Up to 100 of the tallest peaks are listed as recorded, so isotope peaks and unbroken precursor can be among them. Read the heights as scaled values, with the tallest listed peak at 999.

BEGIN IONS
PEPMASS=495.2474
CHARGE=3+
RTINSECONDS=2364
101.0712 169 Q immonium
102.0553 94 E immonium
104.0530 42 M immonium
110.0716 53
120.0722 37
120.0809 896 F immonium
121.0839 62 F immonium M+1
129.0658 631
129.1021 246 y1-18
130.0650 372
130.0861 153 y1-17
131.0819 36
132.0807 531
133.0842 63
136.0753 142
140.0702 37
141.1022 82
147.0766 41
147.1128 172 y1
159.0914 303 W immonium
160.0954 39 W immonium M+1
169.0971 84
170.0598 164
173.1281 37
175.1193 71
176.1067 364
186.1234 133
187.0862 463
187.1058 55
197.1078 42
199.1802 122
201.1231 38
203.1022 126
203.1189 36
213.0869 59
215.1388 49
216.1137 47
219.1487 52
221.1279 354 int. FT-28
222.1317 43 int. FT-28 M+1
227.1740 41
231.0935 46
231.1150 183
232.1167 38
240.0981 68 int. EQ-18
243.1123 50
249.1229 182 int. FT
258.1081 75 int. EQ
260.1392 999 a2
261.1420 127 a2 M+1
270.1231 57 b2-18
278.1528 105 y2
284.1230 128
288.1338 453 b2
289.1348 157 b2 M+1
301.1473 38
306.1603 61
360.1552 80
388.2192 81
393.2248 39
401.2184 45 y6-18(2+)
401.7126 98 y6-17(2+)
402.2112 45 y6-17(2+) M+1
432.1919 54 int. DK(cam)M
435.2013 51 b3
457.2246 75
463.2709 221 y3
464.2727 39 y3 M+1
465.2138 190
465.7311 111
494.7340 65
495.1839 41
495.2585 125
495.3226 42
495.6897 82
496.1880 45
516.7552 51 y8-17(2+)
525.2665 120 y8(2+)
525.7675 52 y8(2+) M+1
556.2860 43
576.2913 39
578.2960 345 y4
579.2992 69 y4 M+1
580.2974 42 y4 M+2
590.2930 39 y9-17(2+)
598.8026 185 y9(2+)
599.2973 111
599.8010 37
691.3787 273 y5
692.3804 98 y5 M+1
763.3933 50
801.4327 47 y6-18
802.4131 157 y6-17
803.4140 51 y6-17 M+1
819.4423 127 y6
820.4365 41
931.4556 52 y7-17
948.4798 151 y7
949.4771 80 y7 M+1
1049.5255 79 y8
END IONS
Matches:
1. TWFTEQLDK(cam)MK, 0.90
Chemical formula: C67H102N16O20S | Monoisotopic mass: 1482.7177 Da | Precursor mass error: +1.8 ppm | Bonds covered: 9 of 10 | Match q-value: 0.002 | Precursor neutral mass: 1482.720 Da

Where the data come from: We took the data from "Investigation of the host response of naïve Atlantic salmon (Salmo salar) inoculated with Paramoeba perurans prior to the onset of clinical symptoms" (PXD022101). The biological source of the sample is Salmo salar. Recorded for this sample: material: blood serum. Digestion: trypsin. Fragmentation by HCD; spectra measured on Q Exactive.